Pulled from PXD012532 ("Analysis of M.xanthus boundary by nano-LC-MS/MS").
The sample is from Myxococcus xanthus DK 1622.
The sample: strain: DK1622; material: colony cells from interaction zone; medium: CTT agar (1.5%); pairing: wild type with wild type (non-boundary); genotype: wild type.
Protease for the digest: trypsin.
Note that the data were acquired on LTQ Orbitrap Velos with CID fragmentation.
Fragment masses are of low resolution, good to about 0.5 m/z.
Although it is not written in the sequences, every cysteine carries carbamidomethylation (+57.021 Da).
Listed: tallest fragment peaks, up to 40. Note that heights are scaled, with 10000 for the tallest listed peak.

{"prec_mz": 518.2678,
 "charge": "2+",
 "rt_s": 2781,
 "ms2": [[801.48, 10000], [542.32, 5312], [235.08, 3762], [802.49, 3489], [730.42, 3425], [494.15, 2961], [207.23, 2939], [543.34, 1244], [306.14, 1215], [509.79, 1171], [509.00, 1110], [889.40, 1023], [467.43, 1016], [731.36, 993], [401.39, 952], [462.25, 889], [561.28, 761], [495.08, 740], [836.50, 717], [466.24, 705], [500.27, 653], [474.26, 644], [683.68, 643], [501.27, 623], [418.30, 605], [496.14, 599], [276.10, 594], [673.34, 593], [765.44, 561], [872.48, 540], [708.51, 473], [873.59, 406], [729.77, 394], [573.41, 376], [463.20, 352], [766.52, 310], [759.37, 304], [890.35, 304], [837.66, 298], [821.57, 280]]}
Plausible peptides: {"YAAGMPQAVK": "99%"}
Modified residues: none
Chemical formula: C46H74N12O13S
Theoretical neutral mass: 1034.5219 Da
Explained intensity: 73%
Observed mass: 1034.521 Da
Order taken from the database: Y1-A2, P6-V9
Explained peaks: y(8) = 801.48, y(5) = 542.32, b(2) = 235.08, y(8) isotope = 802.49, y(7) = 730.42, b(5) = 494.15, a(2) = 207.23, y(5) isotope = 543.34, b(3) = 306.14, b(9) = 889.40, y(7) isotope = 731.36, y(8)²⁺ = 401.39, b(5) isotope = 495.08, a(5) = 466.24, y(6) = 673.34, b(9) isotope = 890.35